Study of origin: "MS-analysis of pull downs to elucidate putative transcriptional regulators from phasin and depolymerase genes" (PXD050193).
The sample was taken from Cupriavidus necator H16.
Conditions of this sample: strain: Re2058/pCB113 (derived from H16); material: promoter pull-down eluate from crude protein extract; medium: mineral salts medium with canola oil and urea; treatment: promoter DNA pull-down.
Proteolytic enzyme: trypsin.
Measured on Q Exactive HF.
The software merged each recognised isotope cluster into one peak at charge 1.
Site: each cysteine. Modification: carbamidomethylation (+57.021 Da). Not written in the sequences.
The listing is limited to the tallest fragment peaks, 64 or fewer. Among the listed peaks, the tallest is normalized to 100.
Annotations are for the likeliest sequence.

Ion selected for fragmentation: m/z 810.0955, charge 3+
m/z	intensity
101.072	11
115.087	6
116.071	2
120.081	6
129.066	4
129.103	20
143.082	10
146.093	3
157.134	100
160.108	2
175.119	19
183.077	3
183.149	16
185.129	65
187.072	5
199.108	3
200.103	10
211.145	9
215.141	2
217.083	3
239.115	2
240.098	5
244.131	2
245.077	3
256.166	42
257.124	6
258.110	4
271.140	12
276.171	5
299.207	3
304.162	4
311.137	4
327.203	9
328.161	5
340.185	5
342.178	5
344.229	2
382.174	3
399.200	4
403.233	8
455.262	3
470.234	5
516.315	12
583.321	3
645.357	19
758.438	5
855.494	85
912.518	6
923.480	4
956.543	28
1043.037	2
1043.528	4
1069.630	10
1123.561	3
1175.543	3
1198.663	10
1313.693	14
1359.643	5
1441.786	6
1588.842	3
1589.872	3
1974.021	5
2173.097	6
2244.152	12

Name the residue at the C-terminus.
R (arginine).

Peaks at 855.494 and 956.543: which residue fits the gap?
Observed difference: 101.049. Matching residue: threonine (T). Residue mass: 101.048.

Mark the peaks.
* 175.119 = y(1)+
* 304.162 = y(2)+
* 403.233 = y(3)+
* 516.315 = y(4)+
* 645.357 = y(5)+
* 758.438 = y(6)+
* 855.494 = y(7)+
* 956.543 = y(8)+
* 1069.630 = y(9)+
* 1198.663 = y(10)+
* 1313.693 = y(11)+
* 1441.786 = y(12)+
* 923.480 = y(16)++
* 1974.021 = y(17)+
* 2173.097 = y(19)+
* 2244.152 = y(20)+
* 185.129 = b(2)+
* 256.166 = b(3)+
* 327.203 = b(4)+
* 455.262 = b(5)+
* 583.321 = b(6)+
* 1359.643 = b(13)+
* 1043.037 = y(18)-NH3++
* 157.134 = a(2)+
* 299.207 = a(4)+
* 115.087 = internal AA-CO
* 129.066 = internal AG
* 143.082 = internal AA
* 183.149 = internal PI-CO
* 187.072 = internal GE
* 199.108 = internal TP
* 200.103 = internal AQ
* 211.145 = internal PI
* 215.141 = internal IT
* 217.083 = internal DE-CO
* 240.098 = internal AGE-H2O
* 244.131 = internal KD
* 245.077 = internal DE
* 257.124 = internal QQ
* 258.110 = internal AGE
* 271.140 = internal AAQ
* 276.171 = internal FK
* 328.161 = internal AQQ
* 340.185 = internal PIE
* 399.200 = internal AAQQ
* 101.072 = Imm-Q
* 120.081 = Imm-F

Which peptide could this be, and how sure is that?
1. AIAAQQAGEFKDEITPIEIVER [99%]

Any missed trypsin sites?
1, after K11.

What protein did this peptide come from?
acetyl-CoA C-acyltransferase (E6A55_02335, A0AAE5ZC13), residues 183 to 204; number of other genes with the same peptide: 1.

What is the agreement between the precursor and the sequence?
Calculated m/z 810.0955 implies an error of 0.0 ppm.